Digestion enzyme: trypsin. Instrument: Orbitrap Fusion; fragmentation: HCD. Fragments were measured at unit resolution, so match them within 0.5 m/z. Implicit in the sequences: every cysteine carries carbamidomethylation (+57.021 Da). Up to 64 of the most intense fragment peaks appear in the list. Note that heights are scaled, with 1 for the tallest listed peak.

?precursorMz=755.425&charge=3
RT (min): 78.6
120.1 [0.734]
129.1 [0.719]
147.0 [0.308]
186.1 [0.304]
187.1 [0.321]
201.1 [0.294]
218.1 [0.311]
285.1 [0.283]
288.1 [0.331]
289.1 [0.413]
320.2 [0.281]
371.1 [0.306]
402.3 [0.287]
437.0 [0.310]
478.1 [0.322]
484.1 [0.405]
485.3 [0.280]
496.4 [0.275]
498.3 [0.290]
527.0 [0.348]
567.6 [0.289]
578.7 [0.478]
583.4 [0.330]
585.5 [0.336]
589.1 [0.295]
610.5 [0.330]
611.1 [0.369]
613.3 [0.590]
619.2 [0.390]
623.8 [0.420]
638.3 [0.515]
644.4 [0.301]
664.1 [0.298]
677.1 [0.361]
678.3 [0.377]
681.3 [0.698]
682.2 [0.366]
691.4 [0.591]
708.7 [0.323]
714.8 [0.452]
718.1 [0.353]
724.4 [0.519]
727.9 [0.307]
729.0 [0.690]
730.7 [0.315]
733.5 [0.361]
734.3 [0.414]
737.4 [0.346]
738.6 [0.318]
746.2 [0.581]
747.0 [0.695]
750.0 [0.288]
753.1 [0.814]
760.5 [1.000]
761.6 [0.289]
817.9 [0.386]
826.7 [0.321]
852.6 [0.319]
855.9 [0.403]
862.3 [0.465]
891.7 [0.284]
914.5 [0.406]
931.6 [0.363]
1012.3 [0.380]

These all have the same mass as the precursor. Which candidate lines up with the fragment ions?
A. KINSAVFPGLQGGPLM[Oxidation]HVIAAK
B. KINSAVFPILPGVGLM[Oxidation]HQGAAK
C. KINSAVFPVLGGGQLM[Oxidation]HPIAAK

A: KINSAVFPGLQGGPLM[Oxidation]HVIAAK. The counts of b and y ions that match are 17 for A, 10 for B and 10 for C.

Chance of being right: 99%
Peak assignments:
147.0 → y1 +K
218.1 → y2 +A
289.1 → y3 +A
402.3 → y4 +I
638.3 → y6 +HV
320.2 → y6^2
498.3 → y9^2 +PLM[Oxidation]
619.2 → y12^2 +QGG
753.1 → y15^2 +PGL
826.7 → y16^2 +F
1012.3 → y20^2
613.3 → b6
760.5 → b7 +F
914.5 → b9 +PG
589.1 → b17^3
201.1 → y2-NH3
496.4 → b5-H2O
120.1 → imm(F)
761.6 → b7 iso1